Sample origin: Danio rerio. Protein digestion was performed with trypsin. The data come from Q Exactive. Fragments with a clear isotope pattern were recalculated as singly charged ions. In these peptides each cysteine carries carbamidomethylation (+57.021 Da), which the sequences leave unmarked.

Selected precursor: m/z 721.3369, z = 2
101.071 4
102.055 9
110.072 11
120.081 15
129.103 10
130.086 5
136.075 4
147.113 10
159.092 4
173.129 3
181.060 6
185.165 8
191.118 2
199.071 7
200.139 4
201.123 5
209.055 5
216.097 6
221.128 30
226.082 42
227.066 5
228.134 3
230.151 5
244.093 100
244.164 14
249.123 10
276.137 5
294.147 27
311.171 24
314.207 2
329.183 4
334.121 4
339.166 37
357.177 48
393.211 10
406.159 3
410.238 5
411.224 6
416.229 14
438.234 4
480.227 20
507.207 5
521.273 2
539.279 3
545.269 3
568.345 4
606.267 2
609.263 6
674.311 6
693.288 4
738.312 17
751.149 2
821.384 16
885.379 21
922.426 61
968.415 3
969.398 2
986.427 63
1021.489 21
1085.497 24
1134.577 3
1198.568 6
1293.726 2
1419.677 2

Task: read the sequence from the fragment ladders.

Converting the precursor at m/z 721.3369 (2+) to neutral mass gives 1440.659 Da.

The y series is read from the C-terminus and starts from water plus a proton (19.018):
y1 147.113: +128.095 = K
y2 294.147: +147.034 = M(+15.99)
y3 480.227: +186.080 = W
y4 609.263: +129.036 = E
y5 738.312: +129.049 = E
y6 885.379: +147.067 = F
y7 986.427: +101.048 = T
y8 1085.497: +99.070 = V
Mass difference, last y ion to MH+: 356.17 = a gap, not read here

b ladder (N-terminus first), start = proton (1.007):
b2 244.093: +243.086 = possibly D + Q, or E + N, or G + W
b3 357.177: +113.084 = L/I

Combined: [gap 243.086]LVTFEEWM[Oxidation]K. These steps give only the mass of each gap. Mass does not tell L from I, so L stands for either.

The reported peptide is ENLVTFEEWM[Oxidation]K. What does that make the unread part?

243.086 Da is EN, whose residues add up to 243.086.
The whole peptide comes to 1440.660 Da, against 1440.659 measured.

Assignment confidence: confident
Fragment matches: y1 = 147.113; y2 = 294.147; y3 = 480.227; y4 = 609.263; y5 = 738.312; y6 = 885.379; y7 = 986.427; y8 = 1085.497; b2 = 244.093; b3 = 357.177; y1-H2O = 129.103; y1-NH3 = 130.086; y2-CH4SO = 230.151; y2-H2O = 276.137; y3-CH4SO = 416.229; y4-CH4SO = 545.269; y5-CH4SO = 674.311; y6-CH4SO = 821.384; y7-CH4SO = 922.426; y7-H2O = 968.415; y7-NH3 = 969.398; y9-CH4SO = 1134.577; b2-H2O = 226.082; b2-NH3 = 227.066; b3-H2O = 339.166; b4-H2O = 438.234; b5-H2O = 539.279; a1 = 102.055; a2 = 216.097; a3 = 329.183; internal-VT-CO = 173.129; internal-NL-CO = 200.139; internal-VT = 201.123; internal-TF-CO = 221.128; internal-NL = 228.134; internal-TF = 249.123; internal-LVT = 314.207; internal-WM[Oxidation] = 334.121; internal-FEE = 406.159; internal-TFEE = 507.207; immonium F = 120.081; immonium W = 159.092